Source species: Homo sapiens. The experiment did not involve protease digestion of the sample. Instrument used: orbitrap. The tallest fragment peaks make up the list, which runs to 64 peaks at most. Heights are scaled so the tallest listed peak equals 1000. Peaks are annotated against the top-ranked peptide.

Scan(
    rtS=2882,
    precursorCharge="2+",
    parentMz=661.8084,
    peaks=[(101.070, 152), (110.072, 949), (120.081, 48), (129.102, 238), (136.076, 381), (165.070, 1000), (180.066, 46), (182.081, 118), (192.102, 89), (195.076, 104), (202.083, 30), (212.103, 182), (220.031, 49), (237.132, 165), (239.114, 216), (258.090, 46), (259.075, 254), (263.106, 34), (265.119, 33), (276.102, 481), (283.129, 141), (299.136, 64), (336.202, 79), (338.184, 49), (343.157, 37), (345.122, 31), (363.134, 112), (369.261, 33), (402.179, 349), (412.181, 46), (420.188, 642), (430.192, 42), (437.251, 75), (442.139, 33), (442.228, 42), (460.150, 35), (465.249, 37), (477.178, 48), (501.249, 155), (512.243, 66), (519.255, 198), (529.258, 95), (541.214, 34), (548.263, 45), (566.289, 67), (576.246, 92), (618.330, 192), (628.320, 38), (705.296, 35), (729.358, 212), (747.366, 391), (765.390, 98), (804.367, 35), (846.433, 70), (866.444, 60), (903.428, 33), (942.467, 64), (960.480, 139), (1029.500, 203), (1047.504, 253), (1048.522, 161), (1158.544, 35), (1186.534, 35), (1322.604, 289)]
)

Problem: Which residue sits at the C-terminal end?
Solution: Y = tyrosine.

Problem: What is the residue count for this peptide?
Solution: It contains 11 residues.

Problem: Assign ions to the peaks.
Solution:
m/z 182.081: y1+
m/z 283.129: y2+
m/z 420.188: y3+
m/z 519.255: y4+
m/z 618.330: y5+
m/z 747.366: y6+
m/z 846.433: y7+
m/z 960.480: y8+
m/z 1047.504: y9+
m/z 276.102: b2+
m/z 363.134: b3+
m/z 477.178: b4+
m/z 576.246: b5+
m/z 705.296: b6+
m/z 804.367: b7+
m/z 903.428: b8+
m/z 265.119: y2-H2O+
m/z 402.179: y3-H2O+
m/z 501.249: y4-H2O+
m/z 729.358: y6-H2O+
m/z 942.467: y8-H2O+
m/z 1029.500: y9-H2O+
m/z 1158.544: y10-NH3+
m/z 212.103: b2-CH4SO+
m/z 258.090: b2-H2O+
m/z 259.075: b2-NH3+
m/z 299.136: b3-CH4SO+
m/z 345.122: b3-H2O+
m/z 460.150: b4-NH3+
m/z 1322.604: precursor+
m/z 202.083: int(SN)
m/z 239.114: int(HT)
m/z 336.202: int(VVH)
m/z 338.184: int(VHT)
m/z 430.192: int(SNVE)
m/z 437.251: int(VVHT)
m/z 442.228: int(NVEV)
m/z 465.249: int(EVVH)
m/z 101.070: immonium Q
m/z 110.072: immonium H
m/z 136.076: immonium Y

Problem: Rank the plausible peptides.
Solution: M[+15.9949]QSNVEVVHTY
How sure: 0.99
Alternative assignments: none found

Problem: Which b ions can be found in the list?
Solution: b2, b3, b4, b5, b6, b7 and b8.

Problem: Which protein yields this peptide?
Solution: Protein NDRG1 (NDRG1, Q92597), residues 201 to 211.

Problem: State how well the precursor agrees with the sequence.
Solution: Since the calculated m/z is 661.8059, the error works out to +3.8 ppm.